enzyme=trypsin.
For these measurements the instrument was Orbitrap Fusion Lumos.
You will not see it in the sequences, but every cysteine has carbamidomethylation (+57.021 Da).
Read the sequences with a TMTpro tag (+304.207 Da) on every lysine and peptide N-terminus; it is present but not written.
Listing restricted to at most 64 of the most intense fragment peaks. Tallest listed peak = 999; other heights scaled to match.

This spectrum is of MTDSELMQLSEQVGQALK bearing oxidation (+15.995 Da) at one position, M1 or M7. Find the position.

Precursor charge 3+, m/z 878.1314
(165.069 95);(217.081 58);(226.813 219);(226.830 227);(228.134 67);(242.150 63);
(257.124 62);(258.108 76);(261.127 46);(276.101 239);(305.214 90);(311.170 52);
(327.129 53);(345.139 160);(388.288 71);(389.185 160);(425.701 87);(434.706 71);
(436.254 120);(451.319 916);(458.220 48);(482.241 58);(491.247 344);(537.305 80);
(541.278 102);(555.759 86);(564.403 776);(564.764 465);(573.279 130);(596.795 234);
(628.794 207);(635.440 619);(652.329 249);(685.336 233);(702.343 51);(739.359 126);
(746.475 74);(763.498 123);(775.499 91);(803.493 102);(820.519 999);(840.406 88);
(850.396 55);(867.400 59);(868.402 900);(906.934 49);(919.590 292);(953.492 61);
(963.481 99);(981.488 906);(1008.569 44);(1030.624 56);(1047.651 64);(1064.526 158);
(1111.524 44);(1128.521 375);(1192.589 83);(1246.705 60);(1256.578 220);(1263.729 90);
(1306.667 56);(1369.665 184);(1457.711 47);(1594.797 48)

The residue carrying it is M7: MTDSELM(ox)QLSEQVGQALK. b3 at 652.329, b5 at 868.402 and b6 at 981.488 can be matched with the modification on M7, but not with it on M1.

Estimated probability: 0.99
Peak assignments:
int(TD)	217.08
int(QV)	228.13
int(QL)	242.15
int(GQA)	257.12
int(EQ)	258.11
int(LM(ox))	261.13
int(M(ox)Q)	276.10
cleaved tag	305.21
int(SEQ-H2O)	327.13
int(SEQ)	345.14
int(LM(ox)Q)	389.19
b1	436.25
y1	451.32
int(QLSE)	458.22
b2	537.31
y2	564.40
y3	635.44
b3	652.33
b4	739.36
y4-NH3	746.48
y4	763.50
y5-NH3	803.49
y5	820.52
a5	840.41
b5-H2O	850.40
b5	868.40
y6	919.59
a6	953.49
b6-H2O	963.48
b6	981.49
y7-NH3	1030.62
y7	1047.65
b7-CH4SO	1064.53
b7	1128.52
b8-CH4SO	1192.59
y9-NH3	1246.71
b8	1256.58
y9	1263.73
b9	1369.67